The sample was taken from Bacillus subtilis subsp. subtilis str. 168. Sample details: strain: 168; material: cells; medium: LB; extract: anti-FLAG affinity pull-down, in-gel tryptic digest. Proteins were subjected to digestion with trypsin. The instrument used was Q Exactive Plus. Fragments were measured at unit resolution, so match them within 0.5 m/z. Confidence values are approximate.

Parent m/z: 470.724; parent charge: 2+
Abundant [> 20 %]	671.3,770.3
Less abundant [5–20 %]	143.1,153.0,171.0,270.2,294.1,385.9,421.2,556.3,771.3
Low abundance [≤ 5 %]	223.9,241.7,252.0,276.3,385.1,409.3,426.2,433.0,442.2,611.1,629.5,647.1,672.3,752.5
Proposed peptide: [Acetyl]-GAVDFDFK
How sure: likely
Precursor neutral mass: 939.433 Da
Annotated peaks:
770.3 y6
671.3 y5
421.2 y7++
171.0 b2
153.0 b2-H2O
556.3 y4
294.1 y2
771.3 y6 isotope
385.9 y6++
143.1 a2
270.2 b3
647.1 b6
672.3 y5 isotope
385.1 b4
409.3 y3